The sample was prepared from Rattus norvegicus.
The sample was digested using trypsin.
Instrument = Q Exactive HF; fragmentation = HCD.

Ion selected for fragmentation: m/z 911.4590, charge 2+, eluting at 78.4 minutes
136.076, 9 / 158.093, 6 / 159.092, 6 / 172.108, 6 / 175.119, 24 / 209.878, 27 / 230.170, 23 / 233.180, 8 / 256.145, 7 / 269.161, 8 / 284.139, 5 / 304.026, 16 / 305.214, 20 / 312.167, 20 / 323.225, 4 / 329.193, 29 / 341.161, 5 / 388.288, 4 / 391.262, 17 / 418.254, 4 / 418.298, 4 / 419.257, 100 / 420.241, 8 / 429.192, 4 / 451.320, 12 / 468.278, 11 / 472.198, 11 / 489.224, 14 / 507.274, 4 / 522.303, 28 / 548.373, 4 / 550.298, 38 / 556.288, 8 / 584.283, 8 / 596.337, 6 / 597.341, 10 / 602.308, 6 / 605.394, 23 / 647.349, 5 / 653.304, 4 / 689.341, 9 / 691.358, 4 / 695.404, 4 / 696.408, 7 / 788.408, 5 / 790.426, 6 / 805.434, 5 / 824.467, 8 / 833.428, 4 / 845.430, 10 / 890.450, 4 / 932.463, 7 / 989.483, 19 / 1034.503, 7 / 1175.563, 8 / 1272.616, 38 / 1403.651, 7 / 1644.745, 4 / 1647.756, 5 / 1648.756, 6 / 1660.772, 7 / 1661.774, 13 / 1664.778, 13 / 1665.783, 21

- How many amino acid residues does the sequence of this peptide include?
  It contains 14 residues.

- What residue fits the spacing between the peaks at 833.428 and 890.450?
  The residue matching the gap of 57.022 is glycine (G), residue mass 57.021.

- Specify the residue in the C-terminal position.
  Arginine [R].

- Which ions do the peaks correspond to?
  y1+ +R	175.119
y3+ +PG	329.193
y4+ +C[+57.0215]	489.224
y5+ +I	602.308
y6+ +S	689.341
y7+ +V	788.408
y8+ +G	845.430
y9+ +S	932.463
y10+ +G	989.483
y11+ +W	1175.563
y12+ +P	1272.616
y13+ +M	1403.651
b1+ +[+304.2071]-N	419.257
b2+ +M	550.298
b3+ +P	647.349
b4+ +W	833.428
b5+ +G	890.450
b7+ +SG	1034.503
y1-NH3+	158.093
y3-NH3+	312.167
y4-NH3+	472.198
a1+	391.262
a2+	522.303
a4+	805.434
internal PW-CO	256.145
internal PW	284.139
internal PWG	341.161
internal PWGSGV	584.283
imm. W	159.092
tag ion	305.214

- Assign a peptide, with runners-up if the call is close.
  [+304.2071]-NMPWGSGVSIC[+57.0215]PGR
How sure: secure, 99%
Runners-up: -